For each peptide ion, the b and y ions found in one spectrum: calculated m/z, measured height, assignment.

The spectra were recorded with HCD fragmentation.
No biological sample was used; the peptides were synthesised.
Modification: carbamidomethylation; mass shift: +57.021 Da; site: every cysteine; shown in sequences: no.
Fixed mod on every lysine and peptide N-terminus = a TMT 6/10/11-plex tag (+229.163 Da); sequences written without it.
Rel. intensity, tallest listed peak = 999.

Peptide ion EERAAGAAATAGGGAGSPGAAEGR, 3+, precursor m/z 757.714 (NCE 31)
175.119	160	y1
232.140	460	y2
322.682	120	b3++
329.169	350	y7++
359.213	90	b1
361.183	60	y3
372.685	30	y8++
393.719	30	b5++
422.230	50	b6++
432.220	100	y4
457.748	220	b7++
488.255	50	b2
493.267	509	b8++
503.257	70	y5
528.785	649	b9++
560.279	210	y6
579.309	919	b10++
608.289	20	y15++
614.828	529	b11++
643.339	539	b12++
657.331	999	y7
671.849	480	b13++
700.360	749	b14++
735.879	360	b15++
744.363	200	y8
764.389	410	b16++

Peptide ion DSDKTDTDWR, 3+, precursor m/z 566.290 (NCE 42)
175.119	230	y1
345.197	70	b1
361.198	999	y2
432.229	20	b2
452.761	30	b4++
503.284	20	b5++
547.256	150	b3
560.798	160	b6++
575.806	20	y7++
577.273	60	y4
611.322	20	b7++
668.835	210	b8++
676.836	20	y9++
761.875	10	b9++

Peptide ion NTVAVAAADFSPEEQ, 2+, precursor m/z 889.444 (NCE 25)
147.076	120	y1
276.119	90	y2
502.214	999	y4
544.329	80	b3
589.246	230	y5
615.366	100	b4
714.435	260	b5
785.472	220	b6
856.509	210	b7
922.379	50	y8
927.546	240	b8
1042.573	240	b9
1189.641	280	b10
1276.673	679	b11

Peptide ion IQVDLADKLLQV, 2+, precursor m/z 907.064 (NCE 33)
246.145	30	y2
343.254	549	b1
359.229	40	y3
471.313	440	b2
472.313	80	y4
570.381	240	b3
671.411	360	b8++
671.911	250	y10++
685.408	569	b4
727.953	689	b9++
784.495	999	b10++
798.492	150	b5
829.571	519	y5
848.524	989	b11++
869.529	140	b6
944.598	100	y6
984.556	490	b7
1015.635	120	y7
1128.719	250	y8
1243.746	160	y9
1342.814	120	y10
1470.873	120	y11

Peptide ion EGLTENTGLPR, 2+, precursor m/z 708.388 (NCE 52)
175.119	799	y1
272.172	628	y2
329.188	43	y6++
359.213	699	b1
385.256	57	y3
416.234	999	b2
442.277	143	y4
529.318	671	b3
543.325	57	y5
630.366	357	b4
657.368	86	y6
759.409	285	b5
786.410	29	y7
873.452	143	b6
974.499	14	b7
1057.564	14	y10

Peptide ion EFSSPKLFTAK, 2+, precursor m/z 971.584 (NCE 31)
359.213	559	b1
376.276	629	y1
447.313	330	y2
506.281	380	b2
548.361	470	y3
567.832	80	b6++
593.313	460	b3
624.374	120	b7++
631.915	929	y7++
675.431	460	y8++
680.345	729	b4
695.429	500	y4
697.908	210	b8++
718.948	290	y9++
748.432	330	b9++
783.950	290	b10++
792.482	989	y10++
808.513	300	y5
1134.656	360	b6
1165.771	50	y6
1247.740	410	b7
1262.824	999	y7
1349.856	400	y8
1394.808	300	b8
1436.888	290	y9
1566.893	210	b10
1583.956	270	y10

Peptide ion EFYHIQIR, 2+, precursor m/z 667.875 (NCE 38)
175.119	659	y1
288.203	130	y2
333.706	30	y5++
359.213	500	b1
403.705	999	b4++
416.262	160	y3
460.247	210	b5++
488.772	10	y7++
506.281	390	b2
524.277	420	b6++
529.346	160	y4
580.819	60	b7++
666.405	230	y5
669.345	879	b3
806.403	649	b4
829.468	180	y6
919.488	160	b5
976.536	340	y7
1047.546	110	b6

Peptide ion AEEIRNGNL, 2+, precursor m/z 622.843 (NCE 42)
132.102	30	y1
246.145	40	y2
301.207	210	b1
414.742	220	b5++
417.209	10	y4
430.250	360	b2
471.764	50	b6++
500.275	60	b7++
557.296	150	b8++
559.292	999	b3
573.310	210	y5
672.377	290	b4
686.394	310	y6
815.437	90	y7
828.478	20	b5
944.480	70	y8

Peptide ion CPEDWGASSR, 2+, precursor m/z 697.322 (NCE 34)
175.119	200	y1
262.151	30	y2
349.183	30	y3
390.201	799	b1
420.220	20	y4
477.242	40	y5
502.725	20	y9++
616.296	90	b3
663.321	999	y6
731.323	699	b4
778.348	80	y7
907.390	10	y8
917.402	40	b5
974.424	50	b6
1004.443	290	y9
1045.461	50	b7
1132.493	20	b8
1219.525	20	b9

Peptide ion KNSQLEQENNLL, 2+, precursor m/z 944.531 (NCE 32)
245.186	20	y2
579.848	250	b6++
587.428	70	b1
643.877	260	b7++
701.471	40	b2
708.398	380	b8++
730.373	10	y6
765.420	579	b9++
788.503	30	b3
822.441	999	b10++
878.983	320	b11++
916.562	100	b4
1029.646	90	b5
1158.688	120	b6
1286.747	50	b7
1415.789	30	b8
1529.832	10	b9